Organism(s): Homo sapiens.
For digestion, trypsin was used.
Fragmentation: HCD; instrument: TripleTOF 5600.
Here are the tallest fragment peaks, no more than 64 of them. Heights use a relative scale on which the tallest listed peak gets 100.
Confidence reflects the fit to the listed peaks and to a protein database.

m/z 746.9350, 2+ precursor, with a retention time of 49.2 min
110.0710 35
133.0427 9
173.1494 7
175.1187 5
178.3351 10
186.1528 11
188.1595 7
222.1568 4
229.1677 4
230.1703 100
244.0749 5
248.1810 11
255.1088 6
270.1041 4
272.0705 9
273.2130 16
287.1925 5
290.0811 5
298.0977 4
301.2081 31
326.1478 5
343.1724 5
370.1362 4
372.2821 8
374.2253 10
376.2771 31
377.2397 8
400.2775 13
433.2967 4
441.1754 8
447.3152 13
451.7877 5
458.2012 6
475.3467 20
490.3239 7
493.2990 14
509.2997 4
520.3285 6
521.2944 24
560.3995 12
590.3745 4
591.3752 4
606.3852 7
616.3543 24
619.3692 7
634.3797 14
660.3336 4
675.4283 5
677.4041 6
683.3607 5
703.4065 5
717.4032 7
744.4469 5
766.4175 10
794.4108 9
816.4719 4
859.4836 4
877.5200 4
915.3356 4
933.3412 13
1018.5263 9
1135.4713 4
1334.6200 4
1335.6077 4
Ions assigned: 376.28 y1, 475.35 y2, 590.37 y3, 677.40 y4, 877.52 y6, 301.21 b1, 400.28 b2, 616.35 b4, 717.40 b5, 816.47 b6, 1018.53 b8, 273.21 a1, 372.28 a2, 230.17 cleaved tag
Candidate sequences:
- [TMT6plex]-AVTDTVSDVK[TMT6plex] [99%]
Calculated monoisotopic mass: 1491.8550 Da
Matched intensity: 42%
Bonds covered: 8 of 9
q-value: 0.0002
From protein: Nebulin (NEB, P20929)
Protein positions: 7027-7036